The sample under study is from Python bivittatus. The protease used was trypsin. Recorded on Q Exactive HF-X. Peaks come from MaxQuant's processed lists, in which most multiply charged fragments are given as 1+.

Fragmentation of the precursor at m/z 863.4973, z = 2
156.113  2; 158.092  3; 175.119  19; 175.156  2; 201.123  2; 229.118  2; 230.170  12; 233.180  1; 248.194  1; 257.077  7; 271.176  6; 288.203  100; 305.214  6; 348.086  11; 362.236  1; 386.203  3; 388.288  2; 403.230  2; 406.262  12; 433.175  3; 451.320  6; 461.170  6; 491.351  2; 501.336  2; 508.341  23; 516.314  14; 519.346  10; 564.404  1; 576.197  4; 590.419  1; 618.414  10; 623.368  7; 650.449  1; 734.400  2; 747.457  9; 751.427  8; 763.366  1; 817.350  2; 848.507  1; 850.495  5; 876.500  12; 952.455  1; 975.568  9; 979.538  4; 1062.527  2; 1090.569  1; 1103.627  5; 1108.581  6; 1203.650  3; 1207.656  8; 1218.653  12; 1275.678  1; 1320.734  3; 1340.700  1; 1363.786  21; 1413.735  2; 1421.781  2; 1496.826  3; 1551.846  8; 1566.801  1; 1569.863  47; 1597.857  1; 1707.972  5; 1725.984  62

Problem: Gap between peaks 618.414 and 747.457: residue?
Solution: Measured gap 129.043 versus residue mass 129.043: a match to glutamate (E).

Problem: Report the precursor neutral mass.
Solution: With 1.00728 as the proton mass, (m/z − 1.00728) × 2 = 1724.980 Da.

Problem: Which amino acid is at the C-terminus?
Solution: Lysine, written K.

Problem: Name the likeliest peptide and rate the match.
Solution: [TMTpro]-TIVEEVQDGK[TMTpro], 99%

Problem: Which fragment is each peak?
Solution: y1 451.320; y2 508.341; y3 623.368; y4 751.427; y5 850.495; y6 979.538; y7 1108.581; y8 1207.656; y9 1320.734; b1 406.262; b2 519.346; b3 618.414; b4 747.457; b5 876.500; b6 975.568; b7 1103.627; b8 1218.653; b9 1275.678; y4-NH3 734.400; y7-H2O 1090.569; b2-H2O 501.336; a2 491.351; a3 590.419; a5 848.507; parent 1725.984; tag ion 305.214

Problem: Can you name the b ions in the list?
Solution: b1, b2, b3, b4, b5, b6, b7, b8 and b9.